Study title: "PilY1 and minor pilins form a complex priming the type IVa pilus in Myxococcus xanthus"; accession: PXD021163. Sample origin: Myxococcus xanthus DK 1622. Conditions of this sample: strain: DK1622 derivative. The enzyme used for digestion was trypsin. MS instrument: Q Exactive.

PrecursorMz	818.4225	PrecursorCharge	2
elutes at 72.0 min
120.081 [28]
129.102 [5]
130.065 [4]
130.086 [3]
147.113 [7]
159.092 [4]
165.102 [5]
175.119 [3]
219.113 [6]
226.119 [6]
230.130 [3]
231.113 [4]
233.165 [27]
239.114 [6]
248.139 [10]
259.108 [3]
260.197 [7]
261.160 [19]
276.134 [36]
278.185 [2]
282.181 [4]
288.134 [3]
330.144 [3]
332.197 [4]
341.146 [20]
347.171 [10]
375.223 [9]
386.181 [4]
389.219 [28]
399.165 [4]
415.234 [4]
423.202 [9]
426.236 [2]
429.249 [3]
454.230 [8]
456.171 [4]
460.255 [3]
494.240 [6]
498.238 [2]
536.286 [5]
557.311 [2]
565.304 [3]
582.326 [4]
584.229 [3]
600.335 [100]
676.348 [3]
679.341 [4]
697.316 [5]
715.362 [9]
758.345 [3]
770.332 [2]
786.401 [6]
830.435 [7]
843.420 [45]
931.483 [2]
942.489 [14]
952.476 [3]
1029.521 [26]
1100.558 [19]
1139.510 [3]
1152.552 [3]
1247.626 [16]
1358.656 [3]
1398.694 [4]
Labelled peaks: 600.335 (y5) | 843.420 (y8) | 276.134 (FQ internal) | 389.219 (b3) | 120.081 (F immonium) | 233.165 (a2) | 1029.521 (y10) | 341.146 (DPQ internal) | 261.160 (b2) | 1100.558 (y11) | 1247.626 (y12) | 942.489 (y9) | 248.139 (FQ-28 internal) | 347.171 (QFA internal) | 423.202 (FQF internal) | 375.223 (y3) | 715.362 (y6) | 454.230 (PQDL internal) | 260.197 (y2) | 147.113 (y1) | 494.240 (FQFA internal) | 786.401 (y7) | 226.119 (PQ internal) | 219.113 (FA internal) | 536.286 (b4) | 129.102 (y1-18) | 679.341 (y13-18^2) | 582.326 (y5-18) | 456.171 (DPQD internal) | 130.086 (y1-17) | 676.348 (b6-18)
Assignment: IFQFASVGADPQDLK - confident, 99%
Chemical formula: C75H114N18O23
Bond coverage: 12 of 14
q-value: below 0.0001
Protein match: Acyl-[acyl-carrier-protein]--UDP-N-acetylglucosamine O-acyltransferase (lpxA, Q1D387)
Species: Myxococcus xanthus
Neutral mass: 1634.830 Da
Order taken from the database: I1-F2, P11-Q12
Another precursor seems to contribute: THFVAEPFVMATMR (2+, m/z 818.90): 175.119 (y1) | 239.114 (b2) | 386.181 (b3) | 952.476 (y8) | 1152.552 (y10) | 1398.694 (y12)